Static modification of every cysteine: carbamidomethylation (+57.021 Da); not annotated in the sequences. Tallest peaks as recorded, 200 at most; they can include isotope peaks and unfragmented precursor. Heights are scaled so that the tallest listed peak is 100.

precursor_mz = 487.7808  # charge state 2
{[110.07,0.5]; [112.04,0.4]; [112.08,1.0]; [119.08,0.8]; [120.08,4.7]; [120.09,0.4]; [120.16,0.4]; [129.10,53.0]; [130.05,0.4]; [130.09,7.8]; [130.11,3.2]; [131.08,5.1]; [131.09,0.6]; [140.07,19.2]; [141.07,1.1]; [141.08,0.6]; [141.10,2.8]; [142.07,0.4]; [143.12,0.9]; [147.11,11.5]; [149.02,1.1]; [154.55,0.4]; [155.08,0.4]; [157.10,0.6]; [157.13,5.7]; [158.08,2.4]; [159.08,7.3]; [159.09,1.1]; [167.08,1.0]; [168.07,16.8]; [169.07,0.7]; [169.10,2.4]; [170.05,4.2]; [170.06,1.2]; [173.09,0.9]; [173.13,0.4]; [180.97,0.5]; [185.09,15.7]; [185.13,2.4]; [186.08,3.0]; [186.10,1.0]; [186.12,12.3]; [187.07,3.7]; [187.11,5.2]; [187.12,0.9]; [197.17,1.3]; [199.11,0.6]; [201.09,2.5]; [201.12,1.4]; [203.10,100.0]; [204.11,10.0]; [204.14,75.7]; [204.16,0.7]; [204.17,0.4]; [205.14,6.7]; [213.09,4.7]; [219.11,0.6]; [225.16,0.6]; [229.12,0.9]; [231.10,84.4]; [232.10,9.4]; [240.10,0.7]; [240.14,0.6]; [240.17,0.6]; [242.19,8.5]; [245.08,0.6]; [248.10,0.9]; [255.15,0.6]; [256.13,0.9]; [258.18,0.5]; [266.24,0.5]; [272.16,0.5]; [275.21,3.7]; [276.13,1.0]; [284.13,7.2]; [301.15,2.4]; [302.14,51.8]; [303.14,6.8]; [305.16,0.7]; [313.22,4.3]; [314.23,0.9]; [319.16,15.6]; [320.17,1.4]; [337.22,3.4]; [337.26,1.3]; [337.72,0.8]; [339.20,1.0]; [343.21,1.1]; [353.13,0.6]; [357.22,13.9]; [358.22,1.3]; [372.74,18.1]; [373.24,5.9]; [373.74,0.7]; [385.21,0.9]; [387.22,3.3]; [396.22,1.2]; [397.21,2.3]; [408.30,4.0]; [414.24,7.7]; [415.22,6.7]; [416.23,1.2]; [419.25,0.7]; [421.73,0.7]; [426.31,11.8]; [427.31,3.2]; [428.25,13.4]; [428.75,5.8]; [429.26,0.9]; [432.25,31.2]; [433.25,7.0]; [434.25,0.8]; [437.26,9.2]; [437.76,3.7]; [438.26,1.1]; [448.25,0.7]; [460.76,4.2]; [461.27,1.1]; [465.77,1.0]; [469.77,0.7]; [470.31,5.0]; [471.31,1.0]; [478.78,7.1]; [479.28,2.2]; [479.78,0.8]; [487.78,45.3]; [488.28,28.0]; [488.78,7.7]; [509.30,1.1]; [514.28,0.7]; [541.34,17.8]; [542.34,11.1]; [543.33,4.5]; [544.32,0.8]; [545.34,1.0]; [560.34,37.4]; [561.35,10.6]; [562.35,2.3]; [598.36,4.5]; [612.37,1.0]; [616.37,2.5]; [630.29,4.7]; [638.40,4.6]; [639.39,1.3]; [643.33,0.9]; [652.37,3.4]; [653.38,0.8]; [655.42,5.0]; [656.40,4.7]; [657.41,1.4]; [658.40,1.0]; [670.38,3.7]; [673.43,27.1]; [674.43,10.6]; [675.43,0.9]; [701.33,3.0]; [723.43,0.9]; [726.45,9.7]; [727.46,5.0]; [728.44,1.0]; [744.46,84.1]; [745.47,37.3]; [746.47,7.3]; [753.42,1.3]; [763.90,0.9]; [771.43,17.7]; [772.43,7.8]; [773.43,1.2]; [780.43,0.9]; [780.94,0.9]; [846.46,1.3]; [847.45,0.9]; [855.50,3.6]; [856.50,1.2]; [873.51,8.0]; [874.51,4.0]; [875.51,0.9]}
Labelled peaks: y1 147.11, y2 204.14, y3 319.16, y4 432.25, y5 560.34, y6 673.43, y6++ 337.22, y7 744.46, y7++ 372.74, y8 873.51, y8++ 437.26, b2 231.10, b3 302.14, b4 415.22, b5++ 272.16, b6 656.40, b7 771.43, y1-H2O 129.10, y1-NH3 130.09, y2-H2O 186.12, y2-NH3 187.11, y3-H2O 301.15, y4-H2O 414.24, y6-H2O 655.42, y7-H2O 726.45, y8-H2O 855.50, y8-H2O++ 428.25, b2-H2O 213.09, b3-H2O 284.13, b4-H2O 397.21, b7-H2O 753.42, a2 203.10, a4 387.22, precursor-H2O++ 478.78, precursor++ 487.78, internal-AL-CO 157.13, internal-EA-CO 173.09, internal-AL 185.13, internal-EA 201.09, internal-LD-CO 201.12, internal-LD 229.12, internal-LK 242.19, internal-ALK 313.22, internal-KLD 357.22, internal-ALKL 426.31, y1-H2O iso1 130.11, y1-NH3 iso1 131.09, a2 iso1 204.11, y2 iso1 205.14, b2 iso1 232.10, b3 iso1 303.14, internal-ALK iso1 314.23, y3 iso1 320.17, y6++ iso1 337.72, internal-KLD iso1 358.22, y7++ iso1 373.24, y7++ iso2 373.74, internal-ALKL iso1 427.31, y8-H2O++ iso1 428.75, y4 iso1 433.25, y4 iso2 434.25, y8++ iso1 437.76, y8++ iso2 438.26, precursor-H2O++ iso1 479.28, precursor++ iso1 488.28, precursor++ iso2 488.78, y5 iso1 561.35, y5 iso2 562.35, b6 iso1 657.41, y6 iso1 674.43, y6 iso2 675.43, y7-H2O iso1 727.46, y7 iso1 745.47, y7 iso2 746.47, b7 iso1 772.43, b7 iso2 773.43, y8-H2O iso1 856.50, y8 iso1 874.51
Proposed peptide: TEALKLDGK
Probability correct: 0.99
Other candidates: none
Backbone bonds with an ion: 8 of 8
From protein: Mitochondrial import receptor subunit TOM34 (TOMM34, Q15785)
Position in protein: 251-259
Protein's organism: Homo sapiens
Order not fixed by the main ion series: none

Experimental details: Species: Homo sapiens. Fragmented using HCD.